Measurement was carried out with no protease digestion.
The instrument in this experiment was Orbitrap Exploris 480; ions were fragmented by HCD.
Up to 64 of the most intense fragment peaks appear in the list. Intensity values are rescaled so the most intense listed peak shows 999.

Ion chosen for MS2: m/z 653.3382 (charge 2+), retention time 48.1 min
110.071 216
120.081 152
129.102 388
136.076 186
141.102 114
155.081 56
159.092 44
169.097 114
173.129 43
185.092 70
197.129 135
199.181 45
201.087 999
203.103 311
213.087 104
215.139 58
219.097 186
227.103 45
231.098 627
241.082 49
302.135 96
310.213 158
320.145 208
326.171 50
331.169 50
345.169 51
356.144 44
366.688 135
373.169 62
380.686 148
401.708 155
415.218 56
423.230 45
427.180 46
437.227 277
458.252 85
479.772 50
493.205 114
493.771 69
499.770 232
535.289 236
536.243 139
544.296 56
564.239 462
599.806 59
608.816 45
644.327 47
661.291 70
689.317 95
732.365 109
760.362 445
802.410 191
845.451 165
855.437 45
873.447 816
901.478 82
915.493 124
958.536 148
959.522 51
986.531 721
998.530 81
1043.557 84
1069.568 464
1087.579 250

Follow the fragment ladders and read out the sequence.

The precursor ion (m/z 653.3382, charge 2+) has a neutral mass of 1304.662 Da.

b ladder from the N-terminus, baseline proton = 1.007:
b2 169.097: +168.090 = a mass that would fit A + P
b4 427.180: +258.083 = perhaps E + E
b5 564.239: +137.059 = H
b6 661.291: +97.052 = P
b7 760.362: +99.071 = V
b8 873.447: +113.085 = L/I
b9 986.531: +113.084 = L/I
b10 1087.579: +101.048 = T
The gap from the last b ion to the whole peptide (MH+, less water) is 200.08, which corresponds to a mass that would fit A + E, or C + P

So far the sequence reads <168.090><258.083>HPVLLT<200.08>, with masses in place of the unread parts. Any L could be I.

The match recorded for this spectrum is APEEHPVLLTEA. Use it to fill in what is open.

AP weighs 168.090, for the gap of 168.090.
EE weighs 258.085, for the gap of 258.083.
EA weighs 200.080, for the gap of 200.08.
Calculated mass 1304.661 Da; observed 1304.662 Da.

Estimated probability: 99%
Matched peaks: 201.087 [y2-H2O], 873.447 [b8], 986.531 [b9], 231.098 [TE internal], 1069.568 [b10-H2O], 564.239 [b5], 760.362 [b7], 203.103 [TE-CO internal], 437.227 [b8^2], 1087.579 [b10], 535.289 [b10-H2O^2], 110.071 [imm H], 320.145 [y3], 219.097 [y2], 845.451 [a8], 310.213 [PVL internal], 380.686 [b7^2], 958.536 [a9], 536.243 [a5], 197.129 [PV internal], 169.097 [b2], 141.102 [a2], 493.205 [PEEH internal], 732.365 [a7], 213.087 [TE-H2O internal], 302.135 [y3-H2O], 661.291 [b6], 493.771 [b9^2], 599.806 [b11-H2O^2], 215.139 [LT internal], 544.296 [b10^2], 415.218 [y4-H2O], 644.327 [p-H2O^2], 427.180 [b4], 855.437 [b8-H2O], 227.103 [PE internal], 608.816 [b11^2], 356.144 [PEE internal]